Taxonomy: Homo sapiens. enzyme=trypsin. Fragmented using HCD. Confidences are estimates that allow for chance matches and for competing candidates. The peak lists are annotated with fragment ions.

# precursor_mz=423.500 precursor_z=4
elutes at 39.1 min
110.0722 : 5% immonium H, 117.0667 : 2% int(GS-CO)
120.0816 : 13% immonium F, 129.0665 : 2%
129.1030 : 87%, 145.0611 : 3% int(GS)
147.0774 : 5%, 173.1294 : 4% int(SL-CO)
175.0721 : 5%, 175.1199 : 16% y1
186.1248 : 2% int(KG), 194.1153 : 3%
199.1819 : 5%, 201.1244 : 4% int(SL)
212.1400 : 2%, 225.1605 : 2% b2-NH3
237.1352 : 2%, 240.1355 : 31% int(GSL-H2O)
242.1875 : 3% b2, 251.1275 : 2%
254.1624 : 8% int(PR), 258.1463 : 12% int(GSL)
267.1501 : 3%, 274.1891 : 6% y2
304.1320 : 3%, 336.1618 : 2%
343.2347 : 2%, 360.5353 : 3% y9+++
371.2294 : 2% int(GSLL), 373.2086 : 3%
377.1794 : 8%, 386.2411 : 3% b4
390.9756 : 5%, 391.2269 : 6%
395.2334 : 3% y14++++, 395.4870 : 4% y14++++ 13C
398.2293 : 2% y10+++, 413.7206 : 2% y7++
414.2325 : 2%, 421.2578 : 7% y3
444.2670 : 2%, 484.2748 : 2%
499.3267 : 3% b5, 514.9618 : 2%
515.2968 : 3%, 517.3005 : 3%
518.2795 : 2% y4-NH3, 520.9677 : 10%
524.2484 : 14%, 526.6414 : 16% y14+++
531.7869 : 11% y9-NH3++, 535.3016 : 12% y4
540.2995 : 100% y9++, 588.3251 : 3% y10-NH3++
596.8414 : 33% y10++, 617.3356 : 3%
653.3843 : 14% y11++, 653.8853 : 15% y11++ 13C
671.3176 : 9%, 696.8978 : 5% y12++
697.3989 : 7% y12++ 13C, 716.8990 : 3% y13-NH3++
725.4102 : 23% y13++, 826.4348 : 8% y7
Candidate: IKGSLLPRPGHNFVR (confidence 90%)
PTMs: none | Chemical formula: C77H127N25O18 | Cleavages seen: 11 of 14 | Source protein: Protein YIPF2 (YIPF2, Q9BWQ6) | Protein positions: 98-112 | Measured neutral mass: 1689.971 Da | Order not fixed by the main ion series: P7-R8, P9-H11